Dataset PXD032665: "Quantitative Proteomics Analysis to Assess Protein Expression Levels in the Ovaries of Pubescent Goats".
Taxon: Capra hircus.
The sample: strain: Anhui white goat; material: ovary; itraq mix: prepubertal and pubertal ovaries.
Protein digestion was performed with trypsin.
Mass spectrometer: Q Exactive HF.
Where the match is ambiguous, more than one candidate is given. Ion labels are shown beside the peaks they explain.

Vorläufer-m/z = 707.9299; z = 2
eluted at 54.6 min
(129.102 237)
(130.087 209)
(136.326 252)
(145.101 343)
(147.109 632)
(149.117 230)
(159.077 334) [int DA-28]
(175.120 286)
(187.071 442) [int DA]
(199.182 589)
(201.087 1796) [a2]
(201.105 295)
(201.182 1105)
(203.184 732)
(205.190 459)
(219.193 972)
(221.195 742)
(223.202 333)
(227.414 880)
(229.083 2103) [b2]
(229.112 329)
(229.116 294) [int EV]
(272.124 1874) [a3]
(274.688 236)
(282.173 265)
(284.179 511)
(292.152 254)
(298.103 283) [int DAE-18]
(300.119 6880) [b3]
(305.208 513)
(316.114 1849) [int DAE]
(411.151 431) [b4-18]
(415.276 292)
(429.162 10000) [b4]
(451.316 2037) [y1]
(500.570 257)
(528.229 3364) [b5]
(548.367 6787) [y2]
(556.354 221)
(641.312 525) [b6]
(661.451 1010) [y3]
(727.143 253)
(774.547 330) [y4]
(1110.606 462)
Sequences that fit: {"[+42.0106]-ADAEVLILPK[+304.2054]": 0.90}
Modified residues: acetylation on the N-terminus and an iTRAQ 8-plex tag on K10
Calculated monoisotopic mass: 1413.8386 Da
Mass error: +4.7 ppm
Matched intensity: 77%
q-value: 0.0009
Source protein: H/ACA ribonucleoprotein complex subunit DKC1 (DKC1, A0A452F0B0)
Neutral mass: 1413.845 Da
Order not fixed by the main ion series: A1-D2